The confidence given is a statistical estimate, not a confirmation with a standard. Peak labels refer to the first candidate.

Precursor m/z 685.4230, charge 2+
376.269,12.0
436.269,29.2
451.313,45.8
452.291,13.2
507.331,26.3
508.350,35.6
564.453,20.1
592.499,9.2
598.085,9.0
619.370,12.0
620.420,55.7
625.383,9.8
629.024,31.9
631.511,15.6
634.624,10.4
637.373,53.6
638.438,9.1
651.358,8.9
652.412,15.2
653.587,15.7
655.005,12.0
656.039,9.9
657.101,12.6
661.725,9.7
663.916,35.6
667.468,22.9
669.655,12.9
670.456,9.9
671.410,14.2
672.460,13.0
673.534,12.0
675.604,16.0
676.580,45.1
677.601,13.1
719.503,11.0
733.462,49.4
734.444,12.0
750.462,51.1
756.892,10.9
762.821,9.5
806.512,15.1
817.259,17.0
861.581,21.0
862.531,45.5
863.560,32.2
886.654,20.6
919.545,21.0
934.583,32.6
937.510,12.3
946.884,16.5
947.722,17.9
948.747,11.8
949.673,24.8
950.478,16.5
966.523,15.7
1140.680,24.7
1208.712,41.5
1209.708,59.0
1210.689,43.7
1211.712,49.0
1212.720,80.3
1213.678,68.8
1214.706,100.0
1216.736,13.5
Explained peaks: 451.313 y(1); 508.350 y(2); 637.373 y(3); 750.462 y(4); 863.560 y(5); 934.583 y(6); 436.269 b(1); 733.462 b(4); 862.531 b(5); 919.545 b(6); 619.370 y(3)-H2O
Peptide call: [+304.2071]-MAIIEGK[+304.2071], probability 99%
Elemental formula: C49[13C]14H110N10[15N]4O16S
Error: +1.3 ppm
Protein match: Vascular endothelial growth factor receptor 1 (FLT1, P17948)
Protein's organism: Homo sapiens
Neutral mass: 1368.831 Da

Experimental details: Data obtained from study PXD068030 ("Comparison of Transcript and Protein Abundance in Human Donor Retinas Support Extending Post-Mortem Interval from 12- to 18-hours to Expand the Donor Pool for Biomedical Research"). The sample material stems from Homo sapiens. Sample conditions: material: retina (macular punch inferior to fovea); mixed in multiplex: post-mortem interval 12 h and 18 h, 7 donors; fraction: high pH fraction 30% acetonitrile. The proteins underwent trypsin digestion. How were the spectra acquired? On Orbitrap Eclipse, using CID.